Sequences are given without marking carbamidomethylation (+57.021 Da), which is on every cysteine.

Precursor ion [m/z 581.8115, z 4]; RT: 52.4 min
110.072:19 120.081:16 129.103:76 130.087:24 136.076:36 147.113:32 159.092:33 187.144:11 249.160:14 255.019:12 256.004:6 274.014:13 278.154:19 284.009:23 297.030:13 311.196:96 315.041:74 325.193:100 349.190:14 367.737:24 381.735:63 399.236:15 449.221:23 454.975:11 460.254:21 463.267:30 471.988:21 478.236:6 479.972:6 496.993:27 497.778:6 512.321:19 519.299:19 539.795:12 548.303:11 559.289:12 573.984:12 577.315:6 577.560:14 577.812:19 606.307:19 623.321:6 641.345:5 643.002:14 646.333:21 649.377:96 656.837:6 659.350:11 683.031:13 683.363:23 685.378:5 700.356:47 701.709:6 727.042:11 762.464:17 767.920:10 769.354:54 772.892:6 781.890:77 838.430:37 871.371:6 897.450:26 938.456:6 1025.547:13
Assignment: LRELHLYSTWKKYQEAMK (prob. 99%)
Theoretical neutral mass: 2323.2147 Da | Bonds covered: 13 of 17 | Precursor neutral mass: 2323.217 Da
Marked peaks: 147.11 is y1, 278.15 is y2, 349.19 is y3, 478.24 is y4, 769.35 is y6, 897.45 is y7, 1025.55 is y8, 656.84 is y10^2, 700.36 is y11^2, 781.89 is y12^2, 838.43 is y13^2, 559.29 is y13^3, 399.24 is b3, 512.32 is b4, 649.38 is b5, 325.19 is b5^2, 762.46 is b6, 381.74 is b6^2, 463.27 is b7^2, 519.30 is b12^3, 659.35 is b15^3, 683.03 is b16^3, 129.10 is y1-H2O, 130.09 is y1-NH3, 497.78 is b8-H2O^2, 548.30 is b9-H2O^2, 641.35 is b10-H2O^2, 577.32 is precursor-H2O^4, 577.56 is precursor-NH3^4, 110.07 is immonium H, 136.08 is immonium Y, 159.09 is immonium W, 577.81 is precursor-NH3^4 isotope, 683.36 is b16^3 isotope

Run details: Sample origin: Homo sapiens. The peptides result from digestion with trypsin. Peptide fragmentation: HCD.